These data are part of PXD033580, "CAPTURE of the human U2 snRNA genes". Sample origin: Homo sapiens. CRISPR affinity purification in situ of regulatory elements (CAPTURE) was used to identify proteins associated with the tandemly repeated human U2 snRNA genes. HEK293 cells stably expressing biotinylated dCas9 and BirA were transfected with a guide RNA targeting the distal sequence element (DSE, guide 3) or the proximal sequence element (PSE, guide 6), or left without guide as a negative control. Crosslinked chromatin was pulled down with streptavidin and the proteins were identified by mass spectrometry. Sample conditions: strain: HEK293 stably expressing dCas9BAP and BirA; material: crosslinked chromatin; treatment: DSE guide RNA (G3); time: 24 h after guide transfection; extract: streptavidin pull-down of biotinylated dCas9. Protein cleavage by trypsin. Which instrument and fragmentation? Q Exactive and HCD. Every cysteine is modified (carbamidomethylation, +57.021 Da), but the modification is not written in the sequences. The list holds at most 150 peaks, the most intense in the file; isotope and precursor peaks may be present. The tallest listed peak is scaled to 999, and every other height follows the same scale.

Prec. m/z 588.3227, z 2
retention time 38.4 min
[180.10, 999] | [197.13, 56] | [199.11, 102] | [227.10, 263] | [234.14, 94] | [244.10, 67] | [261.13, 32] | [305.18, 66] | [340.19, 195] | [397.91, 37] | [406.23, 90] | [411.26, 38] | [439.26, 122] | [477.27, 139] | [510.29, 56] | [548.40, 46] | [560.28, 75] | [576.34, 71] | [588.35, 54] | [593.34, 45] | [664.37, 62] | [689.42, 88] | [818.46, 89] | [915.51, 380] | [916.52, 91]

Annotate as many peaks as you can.
234.14,y2+
305.18,y3+
406.23,y4+
477.27,y5+
576.34,y6+
689.42,y7+
818.46,y8+
915.51,y9+
261.13,b2+
197.13,b2-CH4SO+
340.19,internal PEI
439.26,internal PEIV
510.29,internal PEIVA
916.52,y9+ isotope

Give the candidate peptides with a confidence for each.
LM[+15.9949]PEIVATASK
Match confidence: 0.99

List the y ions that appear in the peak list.
y2, y3, y4, y5, y6, y7, y8 and y9.